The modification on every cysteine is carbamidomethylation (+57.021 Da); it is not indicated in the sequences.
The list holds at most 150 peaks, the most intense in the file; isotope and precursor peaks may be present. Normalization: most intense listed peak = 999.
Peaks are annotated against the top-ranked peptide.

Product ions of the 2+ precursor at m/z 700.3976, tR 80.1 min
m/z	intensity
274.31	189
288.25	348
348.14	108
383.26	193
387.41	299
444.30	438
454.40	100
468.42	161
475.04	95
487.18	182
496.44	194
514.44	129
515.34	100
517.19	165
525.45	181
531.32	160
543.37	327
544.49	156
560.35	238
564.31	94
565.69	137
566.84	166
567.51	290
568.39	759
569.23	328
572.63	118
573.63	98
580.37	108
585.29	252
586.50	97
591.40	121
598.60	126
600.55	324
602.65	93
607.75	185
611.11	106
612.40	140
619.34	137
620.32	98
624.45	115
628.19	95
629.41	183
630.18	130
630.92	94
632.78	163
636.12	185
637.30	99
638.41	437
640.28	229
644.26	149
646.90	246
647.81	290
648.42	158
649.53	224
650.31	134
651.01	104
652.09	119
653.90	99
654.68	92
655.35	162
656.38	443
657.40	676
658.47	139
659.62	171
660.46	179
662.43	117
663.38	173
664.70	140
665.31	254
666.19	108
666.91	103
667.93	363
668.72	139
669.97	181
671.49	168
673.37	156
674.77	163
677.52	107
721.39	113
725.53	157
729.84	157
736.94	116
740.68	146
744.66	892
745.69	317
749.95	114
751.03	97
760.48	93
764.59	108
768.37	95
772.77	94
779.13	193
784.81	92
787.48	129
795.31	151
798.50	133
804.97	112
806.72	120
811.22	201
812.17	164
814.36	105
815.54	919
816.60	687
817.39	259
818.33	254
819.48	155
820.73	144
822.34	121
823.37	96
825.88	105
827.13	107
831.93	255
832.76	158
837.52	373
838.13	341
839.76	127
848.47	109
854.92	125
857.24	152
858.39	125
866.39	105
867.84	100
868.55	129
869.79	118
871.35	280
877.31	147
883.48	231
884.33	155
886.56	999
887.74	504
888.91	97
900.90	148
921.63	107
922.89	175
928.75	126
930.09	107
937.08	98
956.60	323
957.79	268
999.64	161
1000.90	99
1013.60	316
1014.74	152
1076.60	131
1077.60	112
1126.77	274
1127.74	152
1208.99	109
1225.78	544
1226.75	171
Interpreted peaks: y2 274.31, y3 387.41, y4 444.30, y5 543.37, y6 657.40, y7 744.66, y8 815.54, y9 886.56, y10 999.64, y12 2+ 600.55, b5 514.44, b6 585.29, b7 656.38, b10 956.60, b11 1013.60, b12 1126.77, b13 1225.78, y5-H2O 525.45, b4-H2O 383.26, b7-H2O 638.41, y5 13C 544.49, y6 13C 658.47, y7 13C 745.69, y9 13C 887.74, b11 13C 1014.74, b12 13C 1127.74, b13 13C 1226.75
Best candidate: AELSLAASNVGLVR
Reliability: 0.99
PTMs: none
Calculated monoisotopic mass: 1398.7831 Da
Share of listed intensity explained: 33%
Backbone bonds with an ion: 11 of 13
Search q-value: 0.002
Observed mass: 1398.781 Da
Order not shown by the fragments: A1-E2, L3-S4

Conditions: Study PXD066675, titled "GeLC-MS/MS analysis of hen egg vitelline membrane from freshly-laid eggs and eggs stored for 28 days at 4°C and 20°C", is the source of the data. The biological material was derived from Gallus gallus. The study asks how the proteome of the hen egg vitelline membrane changes during 28 days of egg storage at 4 °C and at 20 °C. Membranes from freshly laid eggs and from stored eggs were pooled (six pools of four eggs per condition) and analysed by label-free GeLC-MS/MS in technical triplicate. Recorded for this sample: strain: Lohmann Tradition laying hens; material: egg vitelline membrane; time: 28 days storage; treatment: storage at 4 °C. Proteins were proteolysed with trypsin. Instrument for these spectra: LTQ Orbitrap Velos. MS2 resolution: low (0.5 m/z tolerance).